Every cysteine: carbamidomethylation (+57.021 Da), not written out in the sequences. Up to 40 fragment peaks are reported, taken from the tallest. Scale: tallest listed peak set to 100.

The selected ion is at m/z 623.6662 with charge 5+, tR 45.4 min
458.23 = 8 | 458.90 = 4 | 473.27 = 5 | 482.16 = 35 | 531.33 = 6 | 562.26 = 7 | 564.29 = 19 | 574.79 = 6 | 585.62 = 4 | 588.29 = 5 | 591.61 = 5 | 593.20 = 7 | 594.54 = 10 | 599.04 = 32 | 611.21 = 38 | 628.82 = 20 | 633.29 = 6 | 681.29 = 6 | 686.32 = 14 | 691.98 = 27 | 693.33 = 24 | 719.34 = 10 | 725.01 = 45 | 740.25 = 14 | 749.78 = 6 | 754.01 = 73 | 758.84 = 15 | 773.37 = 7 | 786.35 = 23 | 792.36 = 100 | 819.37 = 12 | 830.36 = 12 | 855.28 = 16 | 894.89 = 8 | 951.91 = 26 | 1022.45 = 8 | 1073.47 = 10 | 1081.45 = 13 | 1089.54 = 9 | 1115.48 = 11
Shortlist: {"HGDGDEEDSVDRGEACEEGRPTENPASAK": 0.90}
Molecular formula: C121H188N40O55S; Monoisotopic mass: 3113.2864 Da; Precursor error: +2.6 ppm; Cleavages seen: 11 of 28; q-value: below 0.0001; Protein match: DNA polymerase delta small subunit, putative (BN1205_021700, A0A0F7V1C5); Location: 70-98; Organism: Toxoplasma gondii; Neutral mass: 3113.295 Da; Order not shown by the fragments: H1-D5, D11-E14, A15-C16, G19-N24, P25-K29
Assigned peaks:
473.27,y5
564.29,y11 2+
628.82,y12 2+
693.33,y13 2+
691.98,y19 3+
725.01,y20 3+
754.01,y21 3+
792.36,y22 3+
482.16,b5
611.21,b6
740.25,b7
855.28,b8
749.78,b14 2+
593.20,b6-H2O
458.23,internal SVDR

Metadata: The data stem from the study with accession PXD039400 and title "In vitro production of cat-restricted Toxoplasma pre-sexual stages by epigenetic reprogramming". Species listed for the study: Homo sapiens and Toxoplasma gondii RH. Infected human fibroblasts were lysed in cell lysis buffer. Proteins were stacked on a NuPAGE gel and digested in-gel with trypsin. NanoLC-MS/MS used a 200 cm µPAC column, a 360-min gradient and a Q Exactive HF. Sample conditions: strain: RH AP2XII-1 mAID / AP2XI-2 mAID; material: infected human foreskin fibroblast cells; genotype: AP2XII-1 and AP2XI-2 conditional double knockdown (auxin-inducible degron); treatment: indole-3-acetic acid (AP2 depletion); time: 48 h; medium: DMEM with 10% fetal bovine serum. Protein cleavage by trypsin. Analysis was carried out on Q Exactive HF.